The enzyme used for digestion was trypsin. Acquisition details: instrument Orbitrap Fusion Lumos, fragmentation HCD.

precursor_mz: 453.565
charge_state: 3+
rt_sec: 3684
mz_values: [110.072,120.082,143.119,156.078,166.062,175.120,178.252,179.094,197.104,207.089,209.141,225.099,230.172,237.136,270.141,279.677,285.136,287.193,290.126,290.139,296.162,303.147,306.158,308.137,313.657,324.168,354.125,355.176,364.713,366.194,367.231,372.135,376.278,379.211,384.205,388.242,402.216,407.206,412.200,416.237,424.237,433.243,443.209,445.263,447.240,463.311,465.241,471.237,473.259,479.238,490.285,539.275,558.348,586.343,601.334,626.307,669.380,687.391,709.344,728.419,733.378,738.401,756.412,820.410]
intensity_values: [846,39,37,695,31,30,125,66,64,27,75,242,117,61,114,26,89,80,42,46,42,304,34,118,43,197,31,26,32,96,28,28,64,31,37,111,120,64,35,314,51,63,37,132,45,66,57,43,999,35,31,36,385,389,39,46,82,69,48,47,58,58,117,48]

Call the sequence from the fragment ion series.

A precursor at m/z 453.565 with charge 3+ means a neutral mass of 1357.673 Da.

Stepping through the y ions from the C-terminus, beginning from water plus a proton (19.018):
y1 156.078: +137.060 = H
y2 303.147: +147.069 = F
y3 402.216: +99.069 = V
y4 539.275: +137.059 = H
y5 626.307: +87.032 = S
From the last y ion to the whole peptide (MH+): 732.37 = an unread stretch

b series, read from the N-terminus, starting from a proton (1.007):
b1 287.193: +286.186 = G with the terminal +229.16
b2 416.237: +129.044 = E
b3 473.259: +57.022 = G
b4 586.343: +113.084 = L/I
b5 733.378: +147.035 = M(+15.99)
b6 820.410: +87.032 = S

The matching peptide is [+229.1629]-GEGIM[+15.9949]SHVFH; 1357.665 Da is its calculated mass. Note that the steps do not separate L from I.

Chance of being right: 99%
Peak assignments:
110.072 imm H
120.082 imm F
156.078 y1+
197.104 internal-SH-CO
207.089 internal-SH-H2O
209.141 internal-HV-CO
225.099 internal-SH
230.172 tag ion
237.136 internal-HV
270.141 y4++
285.136 y2-H2O+
287.193 b1+
303.147 y2+
306.158 internal-SHV-H2O
313.657 y5++
324.168 internal-SHV
354.125 internal-M[+15.9949]SH-H2O
372.135 internal-M[+15.9949]SH
384.205 y3-H2O+
388.242 a2+
402.216 y3+
416.237 b2+
445.263 a3+
471.237 internal-SHVF
473.259 b3+
479.238 b7++
539.275 y4+
558.348 a4+
586.343 b4+
626.307 y5+
669.380 b5-CH4SO+
709.344 y6-CH4SO+
733.378 b5+
756.412 b6-CH4SO+
820.410 b6+